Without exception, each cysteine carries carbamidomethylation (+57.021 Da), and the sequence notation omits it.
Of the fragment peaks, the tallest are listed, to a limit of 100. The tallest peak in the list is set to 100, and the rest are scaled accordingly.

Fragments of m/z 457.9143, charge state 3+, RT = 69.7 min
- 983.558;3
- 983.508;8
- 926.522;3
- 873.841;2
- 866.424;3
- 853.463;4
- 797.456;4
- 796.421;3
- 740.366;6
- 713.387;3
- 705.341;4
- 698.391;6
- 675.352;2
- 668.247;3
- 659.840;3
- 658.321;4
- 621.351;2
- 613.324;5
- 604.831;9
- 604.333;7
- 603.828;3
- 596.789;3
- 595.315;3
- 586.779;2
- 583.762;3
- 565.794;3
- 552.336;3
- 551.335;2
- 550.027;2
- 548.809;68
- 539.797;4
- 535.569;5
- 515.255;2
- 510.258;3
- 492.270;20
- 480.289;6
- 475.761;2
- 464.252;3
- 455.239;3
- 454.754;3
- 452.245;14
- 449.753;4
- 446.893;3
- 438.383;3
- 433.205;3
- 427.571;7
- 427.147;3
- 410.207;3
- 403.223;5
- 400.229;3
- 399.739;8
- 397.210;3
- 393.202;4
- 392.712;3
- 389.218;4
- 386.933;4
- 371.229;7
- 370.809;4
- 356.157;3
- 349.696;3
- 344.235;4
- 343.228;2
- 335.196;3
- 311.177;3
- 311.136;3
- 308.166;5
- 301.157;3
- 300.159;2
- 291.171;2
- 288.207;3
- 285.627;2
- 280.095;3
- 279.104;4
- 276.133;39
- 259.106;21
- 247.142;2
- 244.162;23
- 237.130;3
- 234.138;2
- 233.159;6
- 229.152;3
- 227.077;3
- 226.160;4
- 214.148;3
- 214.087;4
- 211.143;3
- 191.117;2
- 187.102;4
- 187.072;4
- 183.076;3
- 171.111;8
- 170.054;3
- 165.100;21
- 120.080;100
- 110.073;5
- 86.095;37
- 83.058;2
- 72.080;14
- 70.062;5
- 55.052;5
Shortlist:
1. FQIGEVFAHVPK, 90%
Molecular formula: C66H98N16O16 | Protein match: Putative prefoldin subunit 4 (L484_024566, W9RI55) | Protein positions: 94-105 | Residues the ladder does not order: F1-Q2
Explained peaks:
244.162,y2
343.228,y3
480.289,y4
551.335,y5
698.391,y6
797.456,y7
926.522,y8
492.270,y9++
548.809,y10++
276.133,b2
389.218,b3
515.255,b9++
613.324,b11++
454.754,y8-H2O++
455.239,y8-NH3++
539.797,y10-H2O++
603.828,y11-H2O++
604.333,y11-NH3++
259.106,b2-NH3
452.245,precursor-NH3+++
171.111,internal IG
187.072,internal GE
247.142,internal VF
433.205,internal GEVF
72.080,immonium V
86.095,immonium L/I
110.073,immonium H
120.080,immonium F
604.831,y11-NH3++ isotope

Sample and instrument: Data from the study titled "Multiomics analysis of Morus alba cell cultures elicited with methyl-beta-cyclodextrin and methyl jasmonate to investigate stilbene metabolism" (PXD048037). The sample analysed here came from Morus alba. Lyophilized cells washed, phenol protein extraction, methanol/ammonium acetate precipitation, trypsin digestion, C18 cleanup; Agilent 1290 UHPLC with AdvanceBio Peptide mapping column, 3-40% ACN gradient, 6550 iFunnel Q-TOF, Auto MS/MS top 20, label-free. The sample: material: suspension culture cells; extract: total protein, phenol extraction, tryptic digest. enzyme=trypsin. Run on 6550 iFunnel Q-TOF LC/MS, fragmented with CID.